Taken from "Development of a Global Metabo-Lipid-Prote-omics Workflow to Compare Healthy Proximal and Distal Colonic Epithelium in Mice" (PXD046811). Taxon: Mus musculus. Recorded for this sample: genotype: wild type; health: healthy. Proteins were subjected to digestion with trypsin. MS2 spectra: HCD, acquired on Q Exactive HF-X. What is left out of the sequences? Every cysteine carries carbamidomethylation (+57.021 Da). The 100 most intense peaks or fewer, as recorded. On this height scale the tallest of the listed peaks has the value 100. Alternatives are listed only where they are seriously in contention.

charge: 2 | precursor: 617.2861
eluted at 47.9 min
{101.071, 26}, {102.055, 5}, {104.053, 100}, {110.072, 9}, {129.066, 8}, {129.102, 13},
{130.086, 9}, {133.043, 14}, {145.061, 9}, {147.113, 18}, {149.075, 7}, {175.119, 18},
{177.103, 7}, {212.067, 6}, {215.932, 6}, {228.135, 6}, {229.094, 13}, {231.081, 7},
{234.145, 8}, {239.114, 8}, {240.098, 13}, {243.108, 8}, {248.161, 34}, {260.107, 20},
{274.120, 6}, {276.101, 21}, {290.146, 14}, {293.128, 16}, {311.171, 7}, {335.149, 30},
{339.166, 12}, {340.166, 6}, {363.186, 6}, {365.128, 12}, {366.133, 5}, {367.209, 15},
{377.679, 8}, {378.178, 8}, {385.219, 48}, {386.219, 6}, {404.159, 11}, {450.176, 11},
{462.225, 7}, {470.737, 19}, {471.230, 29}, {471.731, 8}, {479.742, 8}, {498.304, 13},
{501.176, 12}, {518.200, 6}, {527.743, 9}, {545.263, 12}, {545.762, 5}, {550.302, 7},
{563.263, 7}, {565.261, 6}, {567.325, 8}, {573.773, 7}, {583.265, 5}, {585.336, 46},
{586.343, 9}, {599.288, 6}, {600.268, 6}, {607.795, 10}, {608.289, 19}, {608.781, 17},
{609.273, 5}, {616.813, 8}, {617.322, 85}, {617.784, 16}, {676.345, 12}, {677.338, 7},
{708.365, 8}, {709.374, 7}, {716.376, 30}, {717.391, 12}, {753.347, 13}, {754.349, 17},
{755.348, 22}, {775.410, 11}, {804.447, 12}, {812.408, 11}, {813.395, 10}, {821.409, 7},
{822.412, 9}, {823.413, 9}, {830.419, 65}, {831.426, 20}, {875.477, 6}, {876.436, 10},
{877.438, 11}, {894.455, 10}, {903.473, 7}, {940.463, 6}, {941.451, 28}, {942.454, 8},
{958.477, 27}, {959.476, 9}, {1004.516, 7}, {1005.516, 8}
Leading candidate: SGMQNMSIHTK
Match probability: 0.99
Other candidates: n/a
Modified residues: none; Backbone bonds with an ion: 10 of 10; Protein match: Keratin, type II cytoskeletal 8 (Krt8, P11679); Residues: 410-420; Observed mass: 1232.558 Da; Order not shown by the fragments: none
Peak identities:
101.071: immonium Q
104.053: immonium M
110.072: immonium H
129.102: y(1)-H2O
130.086: y(1)-NH3
145.061: b(2)
147.113: y(1)
239.114: int(HT)
243.108: int(QN)
248.161: y(2)
260.107: int(MQ)
276.101: b(3)
367.209: y(3)-H2O
385.219: y(3)
386.219: y(3) 13C
404.159: b(4)
470.737: y(8)-H2O^2
471.230: y(8)-NH3^2
471.731: y(8)-NH3^2 13C
479.742: y(8)^2
498.304: y(4)
501.176: b(5)-NH3
518.200: b(5)
545.263: y(9)^2
545.762: y(9)^2 13C
565.261: y(10)-NH3^2
567.325: y(5)-H2O
573.773: y(10)^2
585.336: y(5)
586.343: y(5) 13C
608.289: prec-H2O^2
608.781: prec-NH3^2
716.376: y(6)
812.408: y(7)-H2O
813.395: y(7)-NH3
830.419: y(7)
831.426: y(7) 13C
940.463: y(8)-H2O
941.451: y(8)-NH3
942.454: y(8)-NH3 13C
958.477: y(8)
959.476: y(8) 13C